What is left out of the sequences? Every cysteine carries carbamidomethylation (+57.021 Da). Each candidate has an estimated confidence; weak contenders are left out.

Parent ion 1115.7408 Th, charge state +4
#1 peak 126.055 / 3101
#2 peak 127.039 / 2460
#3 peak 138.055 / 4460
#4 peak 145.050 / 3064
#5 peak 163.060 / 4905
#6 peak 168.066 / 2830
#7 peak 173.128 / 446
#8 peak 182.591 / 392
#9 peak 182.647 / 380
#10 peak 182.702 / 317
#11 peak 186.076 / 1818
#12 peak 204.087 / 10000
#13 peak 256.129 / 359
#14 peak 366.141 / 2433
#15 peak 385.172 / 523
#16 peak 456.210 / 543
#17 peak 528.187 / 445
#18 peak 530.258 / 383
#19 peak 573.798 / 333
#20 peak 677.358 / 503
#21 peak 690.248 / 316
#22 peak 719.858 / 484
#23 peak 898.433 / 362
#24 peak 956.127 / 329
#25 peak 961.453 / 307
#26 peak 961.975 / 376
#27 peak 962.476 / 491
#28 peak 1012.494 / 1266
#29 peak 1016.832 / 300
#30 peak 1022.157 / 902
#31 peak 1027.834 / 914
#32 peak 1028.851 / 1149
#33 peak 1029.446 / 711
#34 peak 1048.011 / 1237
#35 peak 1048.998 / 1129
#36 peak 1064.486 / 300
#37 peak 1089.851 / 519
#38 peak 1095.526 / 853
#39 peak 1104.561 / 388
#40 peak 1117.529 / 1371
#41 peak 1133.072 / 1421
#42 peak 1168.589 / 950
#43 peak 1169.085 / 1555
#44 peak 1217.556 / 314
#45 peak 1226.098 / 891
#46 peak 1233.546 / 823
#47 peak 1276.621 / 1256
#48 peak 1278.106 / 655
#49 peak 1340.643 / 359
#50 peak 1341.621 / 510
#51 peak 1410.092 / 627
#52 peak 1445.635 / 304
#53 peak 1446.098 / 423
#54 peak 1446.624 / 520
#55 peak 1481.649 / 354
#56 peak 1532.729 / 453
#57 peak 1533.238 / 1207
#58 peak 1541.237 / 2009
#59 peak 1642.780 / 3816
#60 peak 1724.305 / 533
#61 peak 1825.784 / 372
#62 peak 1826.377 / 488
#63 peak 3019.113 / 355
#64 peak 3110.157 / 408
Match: SLSN(+1378.48)QTDAGLATQENLYERPTDYLPER, 90%
Modifications: an N-glycan of composition HexNAc2Hex6 on N4
Calculated mass: 4458.9444 Da
Share of listed intensity explained: 58%
Protein's organism: Mus musculus
Precursor neutral mass: 4458.934 Da
Peak assignments:
y5	677.358
y9 2+	573.798
y11 2+ +YE	719.858
y15 2+	961.975
y16 2+ +T	1012.494
y17 2+ +A	1048.011
y18 2+ +L	1104.561
y19 2+ +G	1133.072
y20 2+ +A	1168.589
y21 2+ +D	1226.098
y22 2+ +T	1276.621
y23 2+ +Q	1340.643
b5	530.258
y18-H2O 2+	1095.526
y21-NH3 2+	1217.556
b4-NH3	385.172
a2	173.128
HexNAc fragment oxonium	138.055
HexNAc-2H2O oxonium	168.066
HexNAc-H2O oxonium	186.076
HexNAc oxonium	204.087
HexHexNAc oxonium	366.141
Hex2HexNAc oxonium	528.187
Y0 3+	1027.834
Y0 2+	1541.237
Y1 2+	1642.780
y15 2+ iso1	962.476
y20 2+ iso1	1169.085

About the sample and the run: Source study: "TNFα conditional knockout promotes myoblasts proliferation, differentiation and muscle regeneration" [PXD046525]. Organism(s): Mus musculus. The study asks how loss of TNFα in muscle affects myoblast differentiation and which proteins in the TNFα pathway change. Primary myoblasts from floxed control and TNFα conditional knockout mice were differentiated for 2 days, and their nuclear and cytoplasmic proteins were profiled separately. The enzyme used for digestion was trypsin. MS instrument: Orbitrap Exploris 480 | fragmentation: HCD.